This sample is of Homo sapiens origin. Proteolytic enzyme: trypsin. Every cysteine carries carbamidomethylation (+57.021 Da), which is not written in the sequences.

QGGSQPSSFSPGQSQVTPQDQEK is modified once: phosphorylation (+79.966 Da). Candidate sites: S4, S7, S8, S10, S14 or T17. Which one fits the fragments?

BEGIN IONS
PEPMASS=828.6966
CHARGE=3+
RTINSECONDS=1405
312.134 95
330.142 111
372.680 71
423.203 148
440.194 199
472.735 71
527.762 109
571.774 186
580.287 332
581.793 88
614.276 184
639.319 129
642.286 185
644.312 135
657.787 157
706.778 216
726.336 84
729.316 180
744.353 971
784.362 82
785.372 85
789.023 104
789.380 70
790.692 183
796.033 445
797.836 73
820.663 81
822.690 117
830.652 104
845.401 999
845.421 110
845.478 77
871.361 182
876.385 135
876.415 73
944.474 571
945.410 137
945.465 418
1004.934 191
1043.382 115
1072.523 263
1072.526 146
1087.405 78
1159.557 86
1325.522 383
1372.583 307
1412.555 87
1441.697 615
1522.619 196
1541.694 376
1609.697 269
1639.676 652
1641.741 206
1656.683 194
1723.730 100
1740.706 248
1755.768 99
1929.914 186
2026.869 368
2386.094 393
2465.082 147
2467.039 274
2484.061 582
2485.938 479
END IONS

b8+ at 729.316, b9+ at 876.385 and y15+ at 1755.768 will fit S10 but will not fit S8. What is seen for b7+ at 642.286, b8+ at 729.316 and b9+ at 876.385 fits S10 and does not fit S7. y10++ at 580.287, b13+ at 1325.522 and y13+ at 1441.697 can be matched with the modification on S10, but not with it on S14. Site: S10. Peptide: QGGSQPSSFS(ph)PGQSQVTPQDQEK.

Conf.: 98%
Fragment assignments: y6+ (744.353), y6++ (372.680), y7+ (845.401), y7++ (423.203), y8+ (944.474), y8++ (472.735), y9+ (1072.526), y10+ (1159.557), y10++ (580.287), y11++ (644.312), y13+ (1441.697), y15+ (1755.768), y18+ (2026.869), b4+ (330.142), b7+ (642.286), b8+ (729.316), b9+ (876.385), b10+ (1043.382), b13+ (1325.522), b14+ (1412.555), b16+ (1639.676), b17+ (1740.706), y6-H2O+ (726.336), y9-H2O++ (527.762), y10-NH3++ (571.774), y18-H2O++ (1004.934), b4-H2O+ (312.134), b5-H2O+ (440.194), b10-H3PO4+ (945.410), b16-H3PO4+ (1541.694), p-H3PO4+++ (796.033), p-H2O+++ (822.690), p+ (2484.061)